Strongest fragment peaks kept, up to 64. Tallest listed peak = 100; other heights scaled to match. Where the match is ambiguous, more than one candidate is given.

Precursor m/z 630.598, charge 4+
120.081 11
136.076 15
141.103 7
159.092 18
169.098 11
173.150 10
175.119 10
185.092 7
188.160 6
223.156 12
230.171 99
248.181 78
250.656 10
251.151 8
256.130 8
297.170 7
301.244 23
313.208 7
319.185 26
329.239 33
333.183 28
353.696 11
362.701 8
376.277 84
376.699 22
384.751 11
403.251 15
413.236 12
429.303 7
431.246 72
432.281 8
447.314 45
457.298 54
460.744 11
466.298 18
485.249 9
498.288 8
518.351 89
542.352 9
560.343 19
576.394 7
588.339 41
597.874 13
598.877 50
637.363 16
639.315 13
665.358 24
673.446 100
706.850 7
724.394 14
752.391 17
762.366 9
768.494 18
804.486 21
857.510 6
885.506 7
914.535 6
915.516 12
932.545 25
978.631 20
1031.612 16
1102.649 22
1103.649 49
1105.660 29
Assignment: [TMT6plex]-GGSPHSPAWNGYTPLHIAAK[TMT6plex] - firm
Modifications: a TMT 6/10/11-plex tag on the N-terminus and a TMT 6/10/11-plex tag on K20
Elemental formula: C110[13C]8H177N29[15N]2O30
Calculated monoisotopic mass: 2518.3487 Da
Matched intensity: 45%
Source protein: Ankyrin-1 (Ank1, Q02357)
Fragment matches: immonium Y = 136.076, immonium W = 159.092, whole tag = 230.171, SPA internal = 256.130, b5^2 = 333.183, y1 = 376.277, b6^2 = 376.699, y5^2 = 384.751, a3 = 403.251, b3-H2O = 413.236, y2-H2O = 429.303, b3 = 431.246, y2 = 447.314, b8^2 = 460.744, y3 = 518.351, a5 = 637.363, b11^2 = 639.315, b5 = 665.358, a6 = 724.394, b6 = 752.391, b13-H2O^2 = 762.366, y5 = 768.494, y7 = 978.631
Further peaks fit a co-eluting peptide: [TMT6plex]-VQMPSLK[TMT6plex], 2+, precursor 630.89. Ions: b2 = 457.298, y3 = 576.394, b3 = 588.339, y4 = 673.446, y5 = 804.486, b6 = 885.506, y6 = 932.545

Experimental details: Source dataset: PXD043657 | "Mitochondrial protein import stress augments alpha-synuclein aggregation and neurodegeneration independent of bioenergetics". Organism(s): Mus musculus. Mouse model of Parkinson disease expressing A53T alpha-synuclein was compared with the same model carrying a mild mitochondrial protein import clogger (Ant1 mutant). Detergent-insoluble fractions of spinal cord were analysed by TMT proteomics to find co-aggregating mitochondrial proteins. Sample details: material: spinal cord, Triton X-100 insoluble fraction; extract: 0.5% Triton X-100 insoluble fraction. Digestion was done with trypsin. What were the spectra measured on? Orbitrap Fusion Lumos.